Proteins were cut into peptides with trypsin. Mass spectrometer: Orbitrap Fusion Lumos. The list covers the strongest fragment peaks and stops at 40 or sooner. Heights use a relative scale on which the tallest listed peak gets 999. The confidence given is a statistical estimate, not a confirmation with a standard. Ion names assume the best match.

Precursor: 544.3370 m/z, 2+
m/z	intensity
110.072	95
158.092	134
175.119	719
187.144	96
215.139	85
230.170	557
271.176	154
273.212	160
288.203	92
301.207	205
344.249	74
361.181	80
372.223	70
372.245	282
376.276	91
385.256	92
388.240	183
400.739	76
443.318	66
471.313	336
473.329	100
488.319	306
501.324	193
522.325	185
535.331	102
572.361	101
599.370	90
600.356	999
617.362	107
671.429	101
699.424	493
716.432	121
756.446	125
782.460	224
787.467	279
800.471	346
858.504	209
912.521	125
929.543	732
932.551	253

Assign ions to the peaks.
175.119 [y1] | 288.203 [y2] | 488.319 [y4] | 617.362 [y5] | 716.432 [y6] | 787.467 [y7] | 301.207 [b1] | 372.245 [b2] | 471.313 [b3] | 600.356 [b4] | 699.424 [b5] | 800.471 [b6] | 158.092 [y1-NH3] | 271.176 [y2-NH3] | 372.223 [y3-NH3] | 782.460 [b6-H2O] | 273.212 [a1] | 344.249 [a2] | 443.318 [a3] | 572.361 [a4] | 671.429 [a5] | 535.331 [precursor-H2O^2] | 187.144 [internal-TL-CO] | 215.139 [internal-TL] | 230.170 [intact tag]

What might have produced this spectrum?
(+229.16)-AAVEVTLR
Estimated probability: 99%
Also possible: n/a

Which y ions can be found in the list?
y1, y2, y4, y5, y6 and y7.